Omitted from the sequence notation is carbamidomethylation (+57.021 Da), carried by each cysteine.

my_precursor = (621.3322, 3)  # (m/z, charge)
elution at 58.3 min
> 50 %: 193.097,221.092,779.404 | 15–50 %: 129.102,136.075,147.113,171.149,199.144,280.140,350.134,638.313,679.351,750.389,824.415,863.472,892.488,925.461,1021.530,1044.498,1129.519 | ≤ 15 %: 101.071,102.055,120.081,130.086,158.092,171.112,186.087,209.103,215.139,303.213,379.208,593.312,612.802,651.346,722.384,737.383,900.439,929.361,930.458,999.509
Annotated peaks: 101.071 [imm Q]; 102.055 [imm E]; 120.081 [imm F]; 158.092 [a2]; 186.087 [b2]; 303.213 [y2]; 651.346 [y11-17^2]; 679.351 [y5]; 750.389 [y6]; 863.472 [y7]; 900.439 [b8]; 999.509 [b9]
Likeliest peptide: NAKETIDQVIAFNDKR (strong)
Share of listed intensity explained: 19%
Bonds covered: 6 of 15
Likely co-fragmented peptide: GYELGANNYIK, 2+, precursor 621.31. Ions: 147.113 [y1]; 221.092 [b2]; 350.134 [b3]; 722.384 [y6]; 779.404 [y7]; 892.488 [y8]; 1021.530 [y9]

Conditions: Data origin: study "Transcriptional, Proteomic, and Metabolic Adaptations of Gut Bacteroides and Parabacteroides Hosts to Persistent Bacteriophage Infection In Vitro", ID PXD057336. The protease here was trypsin. The fragmentation method was HCD, and the measurements were made on Orbitrap Exploris 480.